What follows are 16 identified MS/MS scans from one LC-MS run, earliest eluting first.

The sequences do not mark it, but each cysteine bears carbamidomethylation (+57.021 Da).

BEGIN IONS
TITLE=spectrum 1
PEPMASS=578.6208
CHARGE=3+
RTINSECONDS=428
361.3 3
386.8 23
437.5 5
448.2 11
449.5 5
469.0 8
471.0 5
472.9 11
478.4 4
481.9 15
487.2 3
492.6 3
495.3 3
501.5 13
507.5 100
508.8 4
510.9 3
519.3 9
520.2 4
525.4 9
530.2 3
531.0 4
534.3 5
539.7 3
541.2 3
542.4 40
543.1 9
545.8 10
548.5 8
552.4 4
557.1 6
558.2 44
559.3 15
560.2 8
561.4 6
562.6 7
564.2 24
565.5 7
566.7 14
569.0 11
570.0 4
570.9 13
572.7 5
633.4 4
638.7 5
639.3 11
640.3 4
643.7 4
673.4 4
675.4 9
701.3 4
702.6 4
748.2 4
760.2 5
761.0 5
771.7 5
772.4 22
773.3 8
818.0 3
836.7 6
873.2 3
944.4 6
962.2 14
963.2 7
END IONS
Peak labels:
y3 361.3
y8++ 386.8
y4 448.2
y13+++ 469.0
b8-H2O++ 472.9
b8++ 481.9
y14+++ 507.5
y5 519.3
y5 iso1 520.2
b9++ 530.2
y15+++ 545.8
y6-H2O 558.2
b10-H2O++ 570.9
y7 675.4
b6 701.3
y8 772.4
y8 iso1 773.3
y15++ 818.0
b8-H2O 944.4
Peptide matches:
#1 VDDKDKCTPVGASVSR (0.99)

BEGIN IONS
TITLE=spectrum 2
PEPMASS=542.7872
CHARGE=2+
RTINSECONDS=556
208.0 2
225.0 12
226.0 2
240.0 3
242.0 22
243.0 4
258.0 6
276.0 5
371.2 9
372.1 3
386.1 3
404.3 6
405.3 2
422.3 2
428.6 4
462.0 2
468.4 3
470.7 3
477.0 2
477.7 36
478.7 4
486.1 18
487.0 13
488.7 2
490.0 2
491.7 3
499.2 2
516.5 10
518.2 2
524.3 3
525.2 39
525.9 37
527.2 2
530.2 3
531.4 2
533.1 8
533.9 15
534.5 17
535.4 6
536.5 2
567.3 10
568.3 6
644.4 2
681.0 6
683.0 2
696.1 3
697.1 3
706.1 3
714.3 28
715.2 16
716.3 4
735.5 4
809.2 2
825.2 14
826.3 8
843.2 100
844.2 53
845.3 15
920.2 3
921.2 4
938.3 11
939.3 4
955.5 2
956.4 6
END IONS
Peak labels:
b2-NH3 225.0
b2 242.0
y2-H2O 258.0
y2 276.0
b3 371.2
b3 iso1 372.1
y3-H2O 386.1
y7++ 486.1
b4 518.2
p-H2O++ 533.9
y4 567.3
y5 714.3
y5 iso1 715.2
b6 809.2
y6-H2O 825.2
y6-H2O iso1 826.3
y6 843.2
y6 iso1 844.2
b7-H2O 920.2
b7-NH3 921.2
b7 938.3
b7 iso1 939.3
Peptide matches:
#1 LQEFYKEK (0.99)

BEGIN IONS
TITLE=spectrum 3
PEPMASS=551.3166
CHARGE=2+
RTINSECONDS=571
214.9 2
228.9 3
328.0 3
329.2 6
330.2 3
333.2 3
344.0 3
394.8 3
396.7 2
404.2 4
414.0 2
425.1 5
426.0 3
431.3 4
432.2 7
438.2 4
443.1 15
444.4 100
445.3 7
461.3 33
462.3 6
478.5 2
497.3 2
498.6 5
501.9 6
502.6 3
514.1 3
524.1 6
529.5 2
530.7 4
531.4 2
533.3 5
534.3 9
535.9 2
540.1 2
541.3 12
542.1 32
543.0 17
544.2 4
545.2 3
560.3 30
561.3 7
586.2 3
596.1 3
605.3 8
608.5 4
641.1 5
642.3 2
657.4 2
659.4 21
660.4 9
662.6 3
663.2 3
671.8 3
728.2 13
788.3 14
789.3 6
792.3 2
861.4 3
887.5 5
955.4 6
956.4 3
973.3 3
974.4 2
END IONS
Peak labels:
b2 214.9
y3 404.2
b4-H2O 425.1
b4 443.1
y8++ 444.4
y4 461.3
y4 iso1 462.3
b5-H2O 524.1
y5 560.3
y5 iso1 561.3
y6 659.4
y6 iso1 660.4
y7 788.3
y7 iso1 789.3
y8 887.5
b9 955.4
b9 iso1 956.4
Peptide matches:
#1 VDVEVVGTRK (0.99)

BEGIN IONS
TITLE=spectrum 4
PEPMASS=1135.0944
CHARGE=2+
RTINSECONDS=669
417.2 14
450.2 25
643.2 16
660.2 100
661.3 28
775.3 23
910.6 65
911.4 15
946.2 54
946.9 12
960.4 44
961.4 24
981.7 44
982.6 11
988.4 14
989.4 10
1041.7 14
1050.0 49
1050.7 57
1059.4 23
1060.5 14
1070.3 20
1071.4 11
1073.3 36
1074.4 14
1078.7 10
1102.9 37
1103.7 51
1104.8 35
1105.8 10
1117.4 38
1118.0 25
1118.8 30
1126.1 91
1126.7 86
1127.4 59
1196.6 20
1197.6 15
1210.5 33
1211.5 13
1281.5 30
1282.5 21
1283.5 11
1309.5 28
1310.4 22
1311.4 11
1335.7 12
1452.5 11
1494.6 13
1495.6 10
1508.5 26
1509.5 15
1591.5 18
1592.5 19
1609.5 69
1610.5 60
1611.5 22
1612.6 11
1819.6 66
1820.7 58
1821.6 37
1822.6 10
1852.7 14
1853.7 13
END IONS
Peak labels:
y4 417.2
b5 450.2
y6-NH3 or b7-NH3 643.2
b7 or y6 660.2
y7 775.3
y18++ 910.6
y19++ 946.2
y9 960.4
y9 iso1 961.4
y20++ 981.7
b11 988.4
b11 iso1 989.4
y21++ 1050.0
b12 1059.4
b12 iso1 1060.5
y10 1073.3
y10 iso1 1074.4
y22++ 1078.7
p-H2O++ 1126.1
b13 1196.6
b13 iso1 1197.6
y11 1210.5
y11 iso1 1211.5
y12 1281.5
y12 iso1 1282.5
b14 1309.5
b14 iso1 1310.4
b16 1494.6
b16 iso1 1495.6
y15 1508.5
y15 iso1 1509.5
b17-H2O or y16-H2O 1591.5
y16-NH3 or b17-NH3 1592.5
y16 1609.5
y16 iso1 1610.5
y18 1819.6
y18 iso1 1820.7
b19 1852.7
b19 iso1 1853.7
Peptide matches:
#1 IGHAAPLTGGIAHLGKDNENGAR (0.99)

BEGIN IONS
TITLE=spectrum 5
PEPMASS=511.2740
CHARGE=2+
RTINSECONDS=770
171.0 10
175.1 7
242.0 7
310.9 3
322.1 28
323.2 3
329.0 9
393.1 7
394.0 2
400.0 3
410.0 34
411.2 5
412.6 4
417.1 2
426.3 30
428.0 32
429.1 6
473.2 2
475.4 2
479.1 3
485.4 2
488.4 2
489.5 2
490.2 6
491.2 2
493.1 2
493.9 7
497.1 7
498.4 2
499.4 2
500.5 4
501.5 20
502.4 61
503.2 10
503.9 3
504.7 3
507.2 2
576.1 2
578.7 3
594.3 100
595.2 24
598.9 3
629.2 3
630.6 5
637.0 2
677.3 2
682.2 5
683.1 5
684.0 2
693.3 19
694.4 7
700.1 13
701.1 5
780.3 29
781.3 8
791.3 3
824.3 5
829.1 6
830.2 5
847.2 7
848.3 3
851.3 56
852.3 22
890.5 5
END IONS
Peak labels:
b2 171.0
y1 175.1
b3 242.0
y2 322.1
b4 329.0
y3 393.1
y3 iso1 394.0
y8++ 426.3
b5 428.0
b5 iso1 429.1
b6-H2O 497.1
p-H2O++ 502.4
y4 507.2
y5 594.3
y5 iso1 595.2
b7 629.2
b8-H2O 682.2
b8-NH3 683.1
b8-NH3 iso1 684.0
y6 693.3
y6 iso1 694.4
y7 780.3
y7 iso1 781.3
y8 851.3
y8 iso1 852.3
Peptide matches:
#1 AVASVSNAFR (0.99)

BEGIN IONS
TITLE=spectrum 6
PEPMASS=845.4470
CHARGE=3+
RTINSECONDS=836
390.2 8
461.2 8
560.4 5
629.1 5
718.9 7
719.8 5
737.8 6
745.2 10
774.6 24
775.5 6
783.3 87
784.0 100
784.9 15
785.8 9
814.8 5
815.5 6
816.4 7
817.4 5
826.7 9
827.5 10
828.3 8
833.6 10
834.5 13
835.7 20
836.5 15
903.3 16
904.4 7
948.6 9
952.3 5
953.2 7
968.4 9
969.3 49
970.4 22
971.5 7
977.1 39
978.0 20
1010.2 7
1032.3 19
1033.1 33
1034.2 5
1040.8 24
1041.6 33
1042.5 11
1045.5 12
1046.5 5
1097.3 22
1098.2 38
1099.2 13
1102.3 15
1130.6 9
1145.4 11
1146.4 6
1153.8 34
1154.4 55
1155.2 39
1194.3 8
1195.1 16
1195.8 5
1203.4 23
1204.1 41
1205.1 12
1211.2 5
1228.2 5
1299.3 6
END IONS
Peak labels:
y13++ 718.9
y14-H2O++ 774.6
y14++ 783.3
y17++ 948.6
b9 969.3
b9 iso1 970.4
y18++ 977.1
b18++ 1010.2
y19++ 1040.8
b19++ 1045.5
b20++ 1102.3
b21++ 1130.6
y21++ 1154.4
y22++ 1204.1
Peptide matches:
#1 KVLIQGNTDERGTSEYNLALGQK (0.99)

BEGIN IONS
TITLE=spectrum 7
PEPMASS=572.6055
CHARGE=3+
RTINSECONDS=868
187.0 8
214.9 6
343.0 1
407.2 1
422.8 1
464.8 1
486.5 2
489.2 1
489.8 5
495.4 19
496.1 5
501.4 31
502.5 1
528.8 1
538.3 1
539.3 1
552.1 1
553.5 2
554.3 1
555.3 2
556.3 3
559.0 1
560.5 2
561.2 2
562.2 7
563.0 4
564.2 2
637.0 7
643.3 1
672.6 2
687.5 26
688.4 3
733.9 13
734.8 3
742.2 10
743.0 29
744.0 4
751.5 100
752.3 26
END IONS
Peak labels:
a2 187.0
b2 214.9
y13-H2O+++ 495.4
y13+++ 501.4
y11++ 637.0
y12++ 687.5
y6 742.2
y13++ 751.5
Peptide matches:
#1 TIQTDTQDAVHAMER (0.99)

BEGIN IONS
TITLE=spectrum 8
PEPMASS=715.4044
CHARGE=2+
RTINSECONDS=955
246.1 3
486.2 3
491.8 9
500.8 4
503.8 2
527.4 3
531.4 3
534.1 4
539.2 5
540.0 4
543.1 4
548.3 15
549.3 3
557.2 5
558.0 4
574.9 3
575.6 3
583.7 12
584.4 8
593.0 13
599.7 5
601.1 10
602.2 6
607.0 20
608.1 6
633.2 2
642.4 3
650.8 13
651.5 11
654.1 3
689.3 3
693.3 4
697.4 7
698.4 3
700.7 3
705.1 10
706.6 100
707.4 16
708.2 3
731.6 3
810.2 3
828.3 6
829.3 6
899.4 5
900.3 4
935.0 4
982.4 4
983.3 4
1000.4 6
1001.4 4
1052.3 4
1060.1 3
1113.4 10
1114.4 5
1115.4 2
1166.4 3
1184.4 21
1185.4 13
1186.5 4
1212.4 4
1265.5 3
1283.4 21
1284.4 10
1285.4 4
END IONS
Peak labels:
y2 246.1
b4 486.2
b9-H2O++ 491.8
b10-H2O++ 548.3
b11++ 593.0
b5 601.1
y12++ 650.8
p-H2O++ 706.6
b7-H2O 810.2
b7 828.3
y8 829.3
b8 899.4
b9-H2O 982.4
b9 1000.4
b9 iso1 1001.4
b10 1113.4
b10 iso1 1114.4
b11-H2O 1166.4
b11 1184.4
b11 iso1 1185.4
b12-H2O 1265.5
b12 1283.4
b12 iso1 1284.4
Peptide matches:
#1 ESLRDQVATLAVK (0.99)

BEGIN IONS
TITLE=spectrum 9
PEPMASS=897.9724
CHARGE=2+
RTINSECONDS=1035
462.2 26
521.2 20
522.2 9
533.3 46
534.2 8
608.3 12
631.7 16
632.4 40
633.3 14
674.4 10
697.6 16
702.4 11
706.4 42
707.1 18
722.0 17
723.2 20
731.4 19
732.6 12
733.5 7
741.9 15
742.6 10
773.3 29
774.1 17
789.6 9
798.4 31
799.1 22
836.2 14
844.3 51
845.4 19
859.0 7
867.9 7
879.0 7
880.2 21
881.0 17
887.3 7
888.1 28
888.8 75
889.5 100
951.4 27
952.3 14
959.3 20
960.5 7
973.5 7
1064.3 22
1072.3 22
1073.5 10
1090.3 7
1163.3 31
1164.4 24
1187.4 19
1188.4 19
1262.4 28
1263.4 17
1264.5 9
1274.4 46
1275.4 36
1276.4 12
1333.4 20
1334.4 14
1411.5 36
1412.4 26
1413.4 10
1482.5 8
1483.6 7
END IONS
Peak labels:
y4 462.2
b5 521.2
b5 iso1 522.2
y5 533.3
y5 iso1 534.2
b6 608.3
y6 632.4
y6 iso1 633.3
y13++ 706.4
b7 723.2
y7 731.4
y7 iso1 732.6
y14++ 741.9
y15++ 798.4
b8 836.2
y8 844.3
y8 iso1 845.4
p-H2O++ 888.8
b9 951.4
b9 iso1 952.3
y9 959.3
y9 iso1 960.5
b10 1064.3
y10 1072.3
y10 iso1 1073.5
b11 1163.3
b11 iso1 1164.4
y11 1187.4
b12 1262.4
b12 iso1 1263.4
y12 1274.4
y12 iso1 1275.4
b13 1333.4
b13 iso1 1334.4
y13 1411.5
y13 iso1 1412.4
y14 1482.5
y14 iso1 1483.6
Peptide matches:
#1 AQLAHSDLDLVVAGTER (0.99)

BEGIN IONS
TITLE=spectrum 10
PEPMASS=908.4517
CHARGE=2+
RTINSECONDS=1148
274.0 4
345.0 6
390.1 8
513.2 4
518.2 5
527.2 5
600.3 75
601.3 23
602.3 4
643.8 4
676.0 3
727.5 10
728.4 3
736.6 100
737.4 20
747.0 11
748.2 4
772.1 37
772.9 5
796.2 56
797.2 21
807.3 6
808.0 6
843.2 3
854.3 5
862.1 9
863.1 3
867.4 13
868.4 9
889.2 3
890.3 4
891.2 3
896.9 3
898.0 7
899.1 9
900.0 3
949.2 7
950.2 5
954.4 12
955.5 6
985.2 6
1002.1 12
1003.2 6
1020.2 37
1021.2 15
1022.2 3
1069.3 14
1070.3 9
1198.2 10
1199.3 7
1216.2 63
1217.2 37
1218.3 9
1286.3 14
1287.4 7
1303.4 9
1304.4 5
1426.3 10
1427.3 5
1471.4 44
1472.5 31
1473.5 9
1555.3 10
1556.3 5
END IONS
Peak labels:
b3 274.0
b4 345.0
y4 390.1
b6 513.2
y6 or b7 600.3
y15++ 736.6
b8 747.0
b8 iso1 748.2
y16++ 772.1
y8 796.2
y8 iso1 797.2
y17++ 807.3
b9 862.1
b9 iso1 863.1
y9 867.4
y9 iso1 868.4
p-H2O++ 899.1
b10 949.2
b10 iso1 950.2
y10 954.4
y10 iso1 955.5
b11-H2O 1002.1
b11-H2O iso1 1003.2
b11 1020.2
b11 iso1 1021.2
y11 1069.3
y11 iso1 1070.3
b13-H2O or y12-H2O 1198.2
y12 or b13 1216.2
y13-NH3 1286.3
y13-NH3 iso1 1287.4
y13 1303.4
y13 iso1 1304.4
b15 1426.3
b15 iso1 1427.3
y15 1471.4
y15 iso1 1472.5
b16 1555.3
b16 iso1 1556.3
Peptide matches:
#1 MAAAPASFDSAPVPIEGGK (0.99)

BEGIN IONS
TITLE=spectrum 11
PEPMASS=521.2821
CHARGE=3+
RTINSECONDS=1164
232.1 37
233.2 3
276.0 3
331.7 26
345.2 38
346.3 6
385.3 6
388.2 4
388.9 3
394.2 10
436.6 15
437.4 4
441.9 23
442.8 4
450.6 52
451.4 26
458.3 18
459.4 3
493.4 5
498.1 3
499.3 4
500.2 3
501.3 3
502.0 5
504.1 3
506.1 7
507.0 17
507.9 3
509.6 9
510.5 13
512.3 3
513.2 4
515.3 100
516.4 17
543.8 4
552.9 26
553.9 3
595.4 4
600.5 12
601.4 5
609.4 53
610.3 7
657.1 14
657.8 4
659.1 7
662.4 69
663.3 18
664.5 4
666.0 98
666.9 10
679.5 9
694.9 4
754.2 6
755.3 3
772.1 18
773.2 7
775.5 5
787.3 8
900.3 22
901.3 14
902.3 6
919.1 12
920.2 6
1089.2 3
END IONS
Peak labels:
y2 232.1
y6++ 331.7
y3 345.2
b7++ 394.2
b8-H2O++ 441.9
b8++ 450.6
y4 458.3
y4 iso1 459.4
b5-H2O 513.2
y5 515.3
b10++ 552.9
b11-H2O++ 600.5
b11++ 609.4
y6 662.4
y6 iso1 663.3
b12++ 666.0
y7 775.5
b7 787.3
b8 900.3
b8 iso1 901.3
Peptide matches:
#1 KETGDQQLFGILGR (0.99)

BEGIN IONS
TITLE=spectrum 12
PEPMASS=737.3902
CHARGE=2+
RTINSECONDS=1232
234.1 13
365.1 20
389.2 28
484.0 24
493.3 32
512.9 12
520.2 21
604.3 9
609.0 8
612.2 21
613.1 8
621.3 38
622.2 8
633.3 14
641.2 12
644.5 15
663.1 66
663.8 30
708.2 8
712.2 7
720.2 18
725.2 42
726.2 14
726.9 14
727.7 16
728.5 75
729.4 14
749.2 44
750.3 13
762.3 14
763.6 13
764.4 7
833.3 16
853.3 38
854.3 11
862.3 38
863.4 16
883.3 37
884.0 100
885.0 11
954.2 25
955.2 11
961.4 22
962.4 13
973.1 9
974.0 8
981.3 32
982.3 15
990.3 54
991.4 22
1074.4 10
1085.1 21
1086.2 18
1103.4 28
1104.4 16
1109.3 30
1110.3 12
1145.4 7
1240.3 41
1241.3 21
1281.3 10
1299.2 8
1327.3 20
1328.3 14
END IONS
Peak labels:
y2 234.1
y3 365.1
b5 484.0
b6 612.2
b6 iso1 613.1
y5 621.3
y5 iso1 622.2
b7-NH3 708.2
b7 725.2
b7 iso1 726.2
p-H2O++ 728.5
y6 749.2
y6 iso1 750.3
b8 853.3
b8 iso1 854.3
y7 862.3
y7 iso1 863.4
b9 981.3
b9 iso1 982.3
y8 990.3
y8 iso1 991.4
y9 1103.4
y9 iso1 1104.4
b10 1109.3
b10 iso1 1110.3
b11 1240.3
b11 iso1 1241.3
Peptide matches:
#1 ADALLQLQQQMSK (0.99)

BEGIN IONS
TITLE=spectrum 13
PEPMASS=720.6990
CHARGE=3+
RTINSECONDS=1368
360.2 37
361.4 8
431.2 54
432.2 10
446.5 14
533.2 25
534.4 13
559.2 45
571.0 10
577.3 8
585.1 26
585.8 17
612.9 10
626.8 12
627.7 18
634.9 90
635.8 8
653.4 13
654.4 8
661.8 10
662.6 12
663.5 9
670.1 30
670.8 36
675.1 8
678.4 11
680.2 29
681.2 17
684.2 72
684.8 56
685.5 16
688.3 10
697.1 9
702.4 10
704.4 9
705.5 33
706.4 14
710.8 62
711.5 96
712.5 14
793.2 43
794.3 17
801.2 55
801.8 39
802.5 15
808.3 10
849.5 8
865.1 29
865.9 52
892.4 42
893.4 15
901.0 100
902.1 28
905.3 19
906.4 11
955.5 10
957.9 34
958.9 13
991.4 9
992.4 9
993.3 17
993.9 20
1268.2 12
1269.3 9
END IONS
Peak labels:
y3 360.2
y3 iso1 361.4
y4 431.2
y4 iso1 432.2
y5 559.2
b10++ 585.1
b11++ 634.9
y12++ 678.4
b12++ 684.2
b6-H2O 688.3
b13-H2O++ 710.8
y7 793.2
y7 iso1 794.3
b14++ 801.2
b15++ 865.9
y8 892.4
y8 iso1 893.4
b16++ 901.0
b17++ 957.9
y9 991.4
Peptide matches:
#1 DYNEALVHQVVVAYQANAR (0.99)

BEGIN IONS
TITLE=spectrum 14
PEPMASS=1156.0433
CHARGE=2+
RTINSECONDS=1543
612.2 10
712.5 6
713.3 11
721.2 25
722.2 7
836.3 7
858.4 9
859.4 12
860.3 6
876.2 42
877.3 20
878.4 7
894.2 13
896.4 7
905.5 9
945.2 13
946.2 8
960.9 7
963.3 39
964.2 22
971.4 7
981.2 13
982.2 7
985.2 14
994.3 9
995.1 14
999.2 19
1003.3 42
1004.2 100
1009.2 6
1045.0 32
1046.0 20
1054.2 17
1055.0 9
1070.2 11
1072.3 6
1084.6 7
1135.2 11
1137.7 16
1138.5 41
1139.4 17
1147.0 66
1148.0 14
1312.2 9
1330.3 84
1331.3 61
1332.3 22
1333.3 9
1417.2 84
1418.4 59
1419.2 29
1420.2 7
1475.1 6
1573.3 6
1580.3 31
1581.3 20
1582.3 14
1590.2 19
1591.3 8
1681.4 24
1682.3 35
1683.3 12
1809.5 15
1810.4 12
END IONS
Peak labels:
y7 721.2
y7 iso1 722.2
b8-H2O 876.2
b8-H2O iso1 877.3
b8 894.2
b9-H2O 963.3
b9 981.2
y18-H2O++ 994.3
y9 999.2
y18++ 1003.3
y10 1070.2
p-H2O++ 1147.0
b12 1312.2
y12 1330.3
y12 iso1 1331.3
y13 1417.2
y13 iso1 1418.4
b14-NH3 1573.3
y14 1580.3
y14 iso1 1581.3
b14 1590.2
b14 iso1 1591.3
y15 1681.4
y16 1809.5
y16 iso1 1810.4
Peptide matches:
#1 FGTPVQTYSPYAYDGAMALMK (0.99)

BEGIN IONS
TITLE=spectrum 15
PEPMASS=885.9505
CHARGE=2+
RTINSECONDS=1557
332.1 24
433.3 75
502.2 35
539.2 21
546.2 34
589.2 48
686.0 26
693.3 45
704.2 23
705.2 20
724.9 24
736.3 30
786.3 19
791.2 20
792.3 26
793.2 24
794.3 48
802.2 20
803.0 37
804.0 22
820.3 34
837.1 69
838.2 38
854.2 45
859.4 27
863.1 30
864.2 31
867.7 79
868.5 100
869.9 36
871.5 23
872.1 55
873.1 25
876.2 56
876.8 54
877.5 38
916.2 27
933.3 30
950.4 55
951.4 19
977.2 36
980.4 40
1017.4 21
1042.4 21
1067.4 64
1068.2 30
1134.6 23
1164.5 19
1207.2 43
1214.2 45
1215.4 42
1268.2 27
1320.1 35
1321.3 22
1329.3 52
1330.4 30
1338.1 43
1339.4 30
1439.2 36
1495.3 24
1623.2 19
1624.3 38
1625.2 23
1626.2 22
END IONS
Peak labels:
y3 332.1
y4 433.3
b5-H2O 539.2
y5 546.2
b6-H2O 686.0
y6 693.3
b6 704.2
b7 791.2
y7 794.3
p-H2O++ 876.8
b9 977.2
y9 980.4
y10 1067.4
y10 iso1 1068.2
y11 1214.2
y11 iso1 1215.4
y12 1329.3
y12 iso1 1330.4
Peptide matches:
#1 EAQIDFSVSTFITGQK (0.99)

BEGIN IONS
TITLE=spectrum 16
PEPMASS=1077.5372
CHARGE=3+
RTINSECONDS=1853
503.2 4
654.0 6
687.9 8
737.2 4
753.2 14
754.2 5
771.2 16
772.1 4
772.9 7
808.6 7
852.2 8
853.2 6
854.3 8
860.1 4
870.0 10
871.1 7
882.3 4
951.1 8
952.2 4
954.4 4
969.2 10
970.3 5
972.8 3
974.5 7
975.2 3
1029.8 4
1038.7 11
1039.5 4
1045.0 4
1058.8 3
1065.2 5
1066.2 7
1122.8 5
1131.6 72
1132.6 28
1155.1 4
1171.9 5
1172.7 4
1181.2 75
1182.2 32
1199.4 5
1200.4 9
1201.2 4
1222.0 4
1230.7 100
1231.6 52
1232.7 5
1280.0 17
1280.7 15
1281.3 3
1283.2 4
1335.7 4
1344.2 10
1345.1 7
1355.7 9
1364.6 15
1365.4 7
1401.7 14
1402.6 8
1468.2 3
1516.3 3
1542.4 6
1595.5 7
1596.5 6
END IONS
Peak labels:
y4 503.2
b6-H2O 654.0
y13++ 737.2
b7-H2O 753.2
b7 771.2
b7 iso1 772.1
b8-H2O 852.2
b8 or b17-H2O++ 870.0
b9 969.2
b9 iso1 970.3
y18++ 974.5
y19++ 1038.7
y21++ or y10 1131.6
y22++ 1181.2
y23++ 1230.7
y24++ 1280.0
y25++ 1344.2
b26-H2O++ 1355.7
b26++ 1364.6
y26++ 1401.7
Peptide matches:
#1 SLDLDQVVVDAQNAFAAVQDNASLENEKAR (0.99)

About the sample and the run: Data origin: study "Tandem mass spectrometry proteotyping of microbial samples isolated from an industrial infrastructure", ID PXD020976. Protease: trypsin. Which instrument? LTQ Orbitrap. Low-resolution MS/MS; allow 0.5 m/z on fragment masses.